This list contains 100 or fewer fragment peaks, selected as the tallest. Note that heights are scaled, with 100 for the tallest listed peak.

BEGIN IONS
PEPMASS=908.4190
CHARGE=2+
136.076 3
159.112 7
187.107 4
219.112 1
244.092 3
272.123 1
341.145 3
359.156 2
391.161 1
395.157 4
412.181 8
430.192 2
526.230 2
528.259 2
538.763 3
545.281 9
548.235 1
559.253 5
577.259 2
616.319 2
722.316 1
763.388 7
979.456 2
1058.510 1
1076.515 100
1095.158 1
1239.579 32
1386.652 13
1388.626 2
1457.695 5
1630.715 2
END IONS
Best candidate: SVGDAFYPSEFAPWSR
Probability correct: 0.99
Calculated monoisotopic mass: 1814.8264 Da; Mass error: -1.6 ppm; Share of listed intensity explained: 95%; Backbone bonds with an ion: 9 of 15; Neutral mass: 1814.823 Da
Peak annotations:
* 136.076 = immonium Y
* 159.112 = a2
* 187.107 = b2
* 219.112 = internal AF
* 244.092 = internal GDA
* 272.123 = internal VGD
* 341.145 = b4-H2O
* 359.156 = b4
* 391.161 = internal GDAF
* 412.181 = b5-H2O
* 430.192 = b5
* 528.259 = y4-NH3
* 538.763 = y9^2
* 545.281 = y4
* 559.253 = b6-H2O
* 577.259 = b6
* 616.319 = y5
* 722.316 = b7-H2O
* 763.388 = y6
* 979.456 = y8
* 1058.510 = y9-H2O
* 1076.515 = y9
* 1239.579 = y10
* 1386.652 = y11
* 1457.695 = y12

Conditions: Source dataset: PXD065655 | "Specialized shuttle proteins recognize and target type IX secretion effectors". The sample was sourced from Flavobacterium johnsoniae. Conditions of this sample: strain: CJ1827 (streptomycin-resistant derivative of ATCC 17061); material: cell lysate; medium: Casitone Yeast Extract (CYE); extract: anti-GFP co-immunoprecipitation after DSSO cross-linking. Proteolysis: trypsin. These spectra were measured on Q Exactive Plus. Multiply charged fragments may be listed at their singly charged m/z, since the data were charge-deconvoluted.